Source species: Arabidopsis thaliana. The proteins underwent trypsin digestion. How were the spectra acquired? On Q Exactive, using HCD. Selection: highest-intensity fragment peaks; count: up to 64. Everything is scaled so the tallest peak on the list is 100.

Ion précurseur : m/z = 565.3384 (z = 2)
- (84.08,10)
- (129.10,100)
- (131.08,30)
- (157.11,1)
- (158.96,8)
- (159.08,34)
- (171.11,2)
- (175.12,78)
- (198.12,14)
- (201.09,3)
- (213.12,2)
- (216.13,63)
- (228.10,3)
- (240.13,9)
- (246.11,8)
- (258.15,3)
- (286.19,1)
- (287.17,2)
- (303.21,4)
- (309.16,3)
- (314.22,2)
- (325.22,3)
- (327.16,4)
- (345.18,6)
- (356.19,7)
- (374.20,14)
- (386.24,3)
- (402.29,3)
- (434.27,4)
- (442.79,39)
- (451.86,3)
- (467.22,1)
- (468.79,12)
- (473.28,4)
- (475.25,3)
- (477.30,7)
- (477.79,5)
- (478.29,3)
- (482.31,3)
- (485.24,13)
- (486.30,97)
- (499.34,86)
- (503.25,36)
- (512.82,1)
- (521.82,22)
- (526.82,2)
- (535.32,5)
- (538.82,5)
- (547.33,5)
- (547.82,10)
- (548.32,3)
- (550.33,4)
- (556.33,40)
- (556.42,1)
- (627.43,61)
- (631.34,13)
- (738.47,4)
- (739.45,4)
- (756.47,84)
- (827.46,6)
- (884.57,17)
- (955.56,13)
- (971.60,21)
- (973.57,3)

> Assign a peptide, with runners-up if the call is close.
{"SASKEKPVKR": "confident"}

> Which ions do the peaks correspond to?
175.12 (y1 +R), 303.21 (y2 +K), 402.29 (y3 +V), 499.34 (y4 +P), 627.43 (y5 +K), 314.22 (y5^2), 756.47 (y6 +E), 884.57 (y7 +K), 442.79 (y7^2), 971.60 (y8 +S), 486.30 (y8^2), 521.82 (y9^2 +A), 159.08 (b2 +SA), 246.11 (b3 +S), 374.20 (b4 +K), 503.25 (b5 +E), 631.34 (b6 +K), 827.46 (b8 +PV), 955.56 (b9 +K), 157.11 (y1-H2O), 286.19 (y2-NH3), 482.31 (y4-NH3), 738.47 (y6-H2O), 739.45 (y6-NH3), 434.27 (y7-NH3^2), 477.30 (y8-H2O^2), 477.79 (y8-NH3^2), 512.82 (y9-H2O^2), 228.10 (b3-H2O), 356.19 (b4-H2O), 485.24 (b5-H2O), 131.08 (a2), 475.25 (a5), 556.33 (prec-H2O^2), 198.12 (int(SK-H2O)), 216.13 (int(SK)), 240.13 (int(KE-H2O)), 258.15 (int(KE)), 287.17 (int(ASK)), 325.22 (int(KPV)), 327.16 (int(SKE-H2O)), 345.18 (int(SKE)), 386.24 (int(KEK)), 473.28 (int(SKEK)), 84.08 (imm. K-NH3)